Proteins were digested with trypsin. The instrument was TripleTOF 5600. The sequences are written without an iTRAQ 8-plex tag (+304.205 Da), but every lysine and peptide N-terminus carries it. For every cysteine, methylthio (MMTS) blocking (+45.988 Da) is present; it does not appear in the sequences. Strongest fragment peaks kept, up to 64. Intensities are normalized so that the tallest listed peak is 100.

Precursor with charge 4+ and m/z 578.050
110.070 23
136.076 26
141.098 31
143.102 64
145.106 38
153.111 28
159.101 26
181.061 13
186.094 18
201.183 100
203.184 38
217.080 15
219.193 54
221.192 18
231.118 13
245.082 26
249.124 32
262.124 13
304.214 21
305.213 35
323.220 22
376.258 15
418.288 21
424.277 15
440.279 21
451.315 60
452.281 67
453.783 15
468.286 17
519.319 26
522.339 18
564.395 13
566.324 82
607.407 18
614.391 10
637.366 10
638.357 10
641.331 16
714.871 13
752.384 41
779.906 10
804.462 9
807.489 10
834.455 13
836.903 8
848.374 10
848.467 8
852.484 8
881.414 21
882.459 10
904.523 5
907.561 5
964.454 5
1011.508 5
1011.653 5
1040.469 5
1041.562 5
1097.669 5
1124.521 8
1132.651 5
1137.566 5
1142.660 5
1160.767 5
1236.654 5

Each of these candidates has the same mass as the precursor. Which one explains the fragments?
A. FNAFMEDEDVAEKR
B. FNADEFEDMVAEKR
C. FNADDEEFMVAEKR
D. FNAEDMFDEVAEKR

B (FNADEFEDMVAEKR).

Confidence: almost certain, 99%
Fragment assignments: 304.214 is y(2) 2+, 424.277 is a(1), 452.281 is b(1), 453.783 is y(5) 2+, 566.324 is b(2), 607.407 is y(2), 637.366 is b(3), 641.331 is y(8) 2+, 714.871 is y(9) 2+, 752.384 is b(4), 807.489 is y(4), 836.903 is y(11) 2+, 881.414 is b(5)